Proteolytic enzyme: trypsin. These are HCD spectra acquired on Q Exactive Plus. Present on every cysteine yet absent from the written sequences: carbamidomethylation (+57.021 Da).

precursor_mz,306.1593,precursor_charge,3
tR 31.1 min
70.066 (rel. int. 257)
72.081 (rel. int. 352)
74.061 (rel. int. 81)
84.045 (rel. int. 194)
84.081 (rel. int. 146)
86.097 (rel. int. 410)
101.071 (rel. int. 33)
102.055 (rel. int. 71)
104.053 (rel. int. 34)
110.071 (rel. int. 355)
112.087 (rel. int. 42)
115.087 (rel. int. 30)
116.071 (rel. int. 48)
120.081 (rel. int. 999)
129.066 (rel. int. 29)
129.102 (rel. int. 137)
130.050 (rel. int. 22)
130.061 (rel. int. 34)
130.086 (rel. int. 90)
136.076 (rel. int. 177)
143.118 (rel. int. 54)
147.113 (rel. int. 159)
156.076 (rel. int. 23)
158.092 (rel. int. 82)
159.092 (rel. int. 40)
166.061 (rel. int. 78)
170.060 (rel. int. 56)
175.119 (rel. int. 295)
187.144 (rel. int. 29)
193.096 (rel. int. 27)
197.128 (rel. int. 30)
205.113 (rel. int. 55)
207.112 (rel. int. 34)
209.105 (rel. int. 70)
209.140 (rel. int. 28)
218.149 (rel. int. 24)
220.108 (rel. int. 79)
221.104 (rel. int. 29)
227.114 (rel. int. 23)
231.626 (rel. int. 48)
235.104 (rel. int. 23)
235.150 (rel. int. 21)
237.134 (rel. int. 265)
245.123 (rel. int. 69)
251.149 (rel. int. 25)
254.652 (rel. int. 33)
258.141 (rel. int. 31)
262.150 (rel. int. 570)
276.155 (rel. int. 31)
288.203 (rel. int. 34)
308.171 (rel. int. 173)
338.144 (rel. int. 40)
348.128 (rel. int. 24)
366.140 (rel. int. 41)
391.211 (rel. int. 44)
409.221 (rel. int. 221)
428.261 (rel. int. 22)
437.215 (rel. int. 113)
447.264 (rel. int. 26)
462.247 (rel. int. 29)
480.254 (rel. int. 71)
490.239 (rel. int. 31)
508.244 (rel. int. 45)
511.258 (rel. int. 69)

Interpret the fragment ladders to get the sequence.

The uncharged mass of the precursor at m/z 306.1593 (3+) is 915.456 Da.

For the y series, read from the C-terminus and start from water plus a proton (19.018):
y1 175.119: +156.101 = R
y2 262.150: +87.031 = S
y3 409.221: +147.071 = F
y4 480.254: +71.033 = A
Intact peptide (MH+) less the final y ion: 436.21 = an unassigned stretch

The b series is read from the N-terminus and starts from a proton (1.007):
b2 237.134: +236.127 = a gap, perhaps H + V
b3 308.171: +71.037 = A
b4 437.215: +129.044 = E

So far the sequence reads [236.127 Da]AEAFSR, with masses in place of the unread parts.

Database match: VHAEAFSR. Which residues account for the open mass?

236.127 = VH (calculated 236.127)
Calculated mass 915.456 Da; observed 915.456 Da.

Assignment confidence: 99%
Annotation: {"imm V": 72.081, "imm E-H2O": 84.045, "imm E": 102.055, "imm H": 110.071, "imm R-NH3": 112.087, "imm F": 120.081, "y1-NH3": 158.092, "y1": 175.119, "y3++": 205.113, "internal HA": 209.105, "a2": 209.140, "y4-H2O++": 231.626, "b2": 237.134, "y2-NH3": 245.123, "y2": 262.150, "b3": 308.171, "internal HAE": 338.144, "y3-H2O": 391.211, "y3": 409.221, "b4": 437.215, "y4-H2O": 462.247, "y4": 480.254, "b5-H2O": 490.239}